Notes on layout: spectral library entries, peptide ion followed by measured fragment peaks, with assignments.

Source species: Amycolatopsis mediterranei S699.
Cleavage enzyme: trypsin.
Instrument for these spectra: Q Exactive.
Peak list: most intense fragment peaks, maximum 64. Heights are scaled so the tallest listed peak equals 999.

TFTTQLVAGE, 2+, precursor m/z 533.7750
74.061	105	a1
84.045	203	imm(E-H2O)
84.081	28	?
86.097	486	imm(L/I)
101.071	166	imm(Q)
102.055	195	imm(E)
120.081	131	imm(F)
129.066	147	AG internal
129.102	81	?
130.050	300	y1-H2O
130.086	53	?
141.066	45	?
143.118	104	VA-CO internal
148.060	999	y1
159.077	93	?
170.044	226	?
171.113	73	VA internal
175.119	59	?
178.053	58	?
185.092	55	TT-H2O internal
185.165	26	LV-CO internal
187.071	272	y2-H2O
201.123	27	?
203.101	39	TT internal
205.082	955	y2
207.739	97	?
213.159	25	LV internal
221.128	266	a2
230.114	135	TQ internal
249.123	144	b2
256.201	55	?
258.109	59	y3-H2O
276.119	232	y3
284.196	56	LVA internal
313.150	65	TTQ-H2O internal
325.187	27	TQL-H2O internal
331.161	79	TTQ internal
332.159	100	b3-H2O
341.217	26	QLV internal
343.197	70	TQL internal
350.175	26	b3
375.188	29	y4
427.234	25	?
433.206	45	b4-H2O
434.211	48	?
444.243	49	TTQL internal
457.240	26	?
544.246	35	?
561.266	27	b5-H2O
562.267	74	?
579.280	28	b5
580.277	63	?
585.298	28	?
609.381	24	?
657.336	63	?
658.327	24	?
674.350	64	b6-H2O
675.354	147	?
686.380	27	?
692.359	72	b6
693.364	112	?
756.433	56	?
774.415	87	?
785.445	72	?
P(correct): 0.99

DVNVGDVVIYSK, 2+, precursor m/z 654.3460
95.286	19	?
110.071	21	?
120.080	30	?
127.086	72	?
129.102	158	y1-H2O
130.086	25	y1-NH3
135.080	26	?
136.076	90	imm(Y)
141.101	32	?
143.117	35	?
147.112	89	y1
157.133	26	?
169.096	89	?
171.113	24	?
173.128	37	?
175.118	95	?
178.052	34	?
185.165	69	VI-CO internal
186.123	424	VN-CO internal
187.107	999	a2
187.144	32	?
199.179	22	?
201.122	20	?
210.025	96	?
213.159	36	VI internal
214.118	146	VN internal
215.102	447	b2
216.102	21	?
216.136	21	y2-H2O
234.145	158	y2
242.113	33	?
272.123	95	VGD internal
284.126	21	?
311.133	35	b3-H2O
329.145	623	b3
369.138	21	?
371.192	225	VGDV internal
379.200	22	y3-H2O
386.164	35	NVGD internal
397.207	336	y3
400.216	29	a4
428.208	35	b4
468.209	22	b5-NH3
484.274	86	?
510.291	255	y4
567.269	25	?
584.305	32	?
609.354	115	y5
634.289	68	?
647.338	27	?
708.429	34	y6
730.329	43	?
766.414	71	?
823.445	75	y7
832.424	26	?
880.474	670	y8
882.467	43	?
979.539	70	y9
980.536	91	?
1093.586	76	y10
1094.598	128	?
P(correct): 0.99

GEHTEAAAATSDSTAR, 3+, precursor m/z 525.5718
110.071	330	imm(H)
115.086	133	AA-CO internal
143.081	178	AA internal
144.065	104	?
155.081	96	AT-H2O internal
161.092	173	TS-CO internal
171.076	175	TS-H2O internal
173.092	142	AT internal
175.118	320	y1
187.071	86	b2
189.086	354	TS internal
199.071	130	?
203.066	120	SD internal
217.081	121	?
246.155	106	y2
306.119	122	b3-H2O
324.129	203	b3
335.154	82	?
347.202	149	y3
351.664	83	?
370.171	119	?
373.209	134	?
395.686	153	y8-H2O++
396.189	184	?
425.175	100	b4
434.235	938	y4
520.238	113	?
549.261	872	y5
554.217	142	b5
607.251	132	b6-H2O
619.283	110	?
621.286	84	?
625.254	280	b6
626.257	309	?
636.293	999	y6
651.277	90	?
652.274	100	?
669.295	82	?
672.333	122	?
678.282	219	b7-H2O
696.294	534	b7
697.296	668	?
702.310	90	?
719.316	93	?
736.331	216	?
737.341	633	y7
738.343	658	?
747.323	83	?
749.324	137	b8-H2O
750.322	161	?
764.344	107	?
767.330	494	b8
768.330	704	?
771.400	86	?
790.368	175	y8-H2O
791.372	197	?
792.365	105	?
808.370	176	y8
809.383	228	?
810.375	111	a9
835.405	160	?
838.368	153	b9
839.373	265	?
862.406	158	?
P(correct): 0.99

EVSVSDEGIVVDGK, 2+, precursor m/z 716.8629
102.055	71	a1
110.072	66	?
117.065	63	?
120.080	63	?
129.102	84	y1-H2O
136.076	45	?
141.102	92	?
159.112	479	?
162.087	47	?
175.119	86	?
178.052	66	?
183.113	229	?
187.108	178	y2-NH3
201.123	999	a2
203.064	57	SD internal
204.134	247	y2
210.025	184	?
211.107	231	b2-H2O
225.690	50	?
229.119	336	b2
273.119	357	?
280.130	226	?
298.140	453	b3-H2O
303.647	86	?
316.151	77	b3
319.158	385	y3
344.154	155	?
351.203	175	?
379.196	86	?
397.207	196	b4-H2O
418.229	401	y4
502.212	89	?
517.297	402	y5
601.282	58	?
687.400	267	y7
708.343	57	precursor-NH3++
731.397	99	?
816.437	173	y8
830.471	68	?
931.466	207	y9
1018.502	961	y10
1090.588	712	?
1091.572	192	?
1117.573	65	y11
1161.613	224	?
1204.594	418	y12
P(correct): 0.99

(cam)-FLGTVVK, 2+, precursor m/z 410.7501
70.066	52	?
72.081	188	imm(V)
74.060	22	imm(T)
84.081	56	imm(K-NH3)
86.097	209	imm(L/I)
98.097	17	?
110.071	17	?
120.081	145	imm(F)
129.102	94	y1-H2O
130.086	75	y1-NH3
132.081	146	?
134.096	32	?
136.075	16	?
143.117	40	?
147.113	157	y1
175.119	31	?
177.102	999	a1
178.053	107	?
187.144	29	?
201.122	18	TV internal
207.112	18	?
208.303	32	?
217.170	80	?
228.170	19	y2-H2O
240.134	181	GTV-H2O internal
245.164	137	?
246.181	174	y2
258.144	73	GTV internal
272.158	21	LGT internal
273.159	22	?
290.186	431	a2
318.180	35	b2
329.219	32	?
343.234	16	?
345.251	29	y3
353.216	38	?
357.211	52	GTVV internal
371.226	33	LGTV internal
442.301	18	?
446.295	18	y4
452.288	18	?
458.237	48	b4-H2O
470.297	17	?
485.307	48	y5-H2O
503.318	471	y5
557.308	17	b5-H2O
616.401	152	y6
628.398	42	?
P(correct): 0.85